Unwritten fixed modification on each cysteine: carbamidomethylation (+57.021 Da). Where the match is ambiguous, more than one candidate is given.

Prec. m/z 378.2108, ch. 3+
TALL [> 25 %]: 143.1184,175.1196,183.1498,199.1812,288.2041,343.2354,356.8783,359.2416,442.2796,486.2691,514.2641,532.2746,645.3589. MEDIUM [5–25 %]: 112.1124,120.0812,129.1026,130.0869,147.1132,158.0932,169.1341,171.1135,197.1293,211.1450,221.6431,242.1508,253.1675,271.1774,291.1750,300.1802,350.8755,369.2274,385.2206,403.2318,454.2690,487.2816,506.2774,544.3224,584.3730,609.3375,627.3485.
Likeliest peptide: LRDEIM[+15.9949]ALR
How sure: very high, 99%
Other possibilities: none
Molecular formula: C47H85N15O15S; Error: +3.1 ppm; Share of listed intensity explained: 46%; Backbone bonds with an ion: 6 of 8; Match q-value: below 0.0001; Species: Homo sapiens; Observed mass: 1131.611 Da; Residues whose order the peaks leave open: L1-D3
Peak identities:
y1-NH3 158.0932
y1 175.1196
b2-NH3 253.1675
y2-NH3 271.1774
y2 288.2041
prec-CH4SO(3+) 356.8783
y3 359.2416
b3 385.2206
y4-CH4SO 442.2796
a4 486.2691
y4 506.2774
b4 514.2641
b5-H2O 609.3375
b5 627.3485

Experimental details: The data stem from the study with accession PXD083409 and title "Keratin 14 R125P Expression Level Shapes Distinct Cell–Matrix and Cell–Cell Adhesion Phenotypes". Species of origin: Homo sapiens. Sample details: material: integrin adhesion complexes from keratinocytes; time: 72 h culture; extract: DTBP-crosslinked integrin adhesion complex isolation, in-gel trypsin digestion. Digestion was done with trypsin. Recorded on Q Exactive HF.